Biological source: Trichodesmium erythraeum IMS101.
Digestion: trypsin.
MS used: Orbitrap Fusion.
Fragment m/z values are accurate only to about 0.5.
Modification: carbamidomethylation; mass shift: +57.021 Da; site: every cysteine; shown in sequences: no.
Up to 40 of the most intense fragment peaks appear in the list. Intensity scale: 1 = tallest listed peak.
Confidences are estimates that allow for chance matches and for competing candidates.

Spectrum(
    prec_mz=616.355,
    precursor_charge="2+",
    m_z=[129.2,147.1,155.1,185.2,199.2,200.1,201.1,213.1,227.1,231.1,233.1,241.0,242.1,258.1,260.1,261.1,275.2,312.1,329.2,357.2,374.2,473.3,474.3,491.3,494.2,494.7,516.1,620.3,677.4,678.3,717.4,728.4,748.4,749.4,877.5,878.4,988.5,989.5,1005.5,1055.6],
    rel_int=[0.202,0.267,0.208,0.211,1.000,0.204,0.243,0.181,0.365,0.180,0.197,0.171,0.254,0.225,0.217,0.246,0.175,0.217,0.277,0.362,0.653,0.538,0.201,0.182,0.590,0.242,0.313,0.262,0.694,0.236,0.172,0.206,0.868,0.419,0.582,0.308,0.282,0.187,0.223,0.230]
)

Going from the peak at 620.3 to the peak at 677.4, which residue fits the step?
Spacing 57.1 -> glycine (G), residue mass 57.0.

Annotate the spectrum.
147.1: y1; 199.2: a2; 227.1: b2; 242.1: y2-H2O; 260.1: y2; 357.2: y3-NH3; 374.2: y3; 473.3: y4; 474.3: y4 iso1; 620.3: y5; 677.4: y6; 678.3: y6 iso1; 748.4: y7; 749.4: y7 iso1; 877.5: y8; 878.4: y8 iso1; 988.5: y9-NH3; 989.5: y9-NH3 iso1; 1005.5: y9

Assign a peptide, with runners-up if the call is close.
LLQEAGFVNIK
Reliability: high

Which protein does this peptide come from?
Methyltransferase type 11 (Tery_4441, Q10WE6), residues 267 to 277.

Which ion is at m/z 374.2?
The annotation at m/z 374.2 is y3, which stands for the last 3 residues (NIK), charge 1+.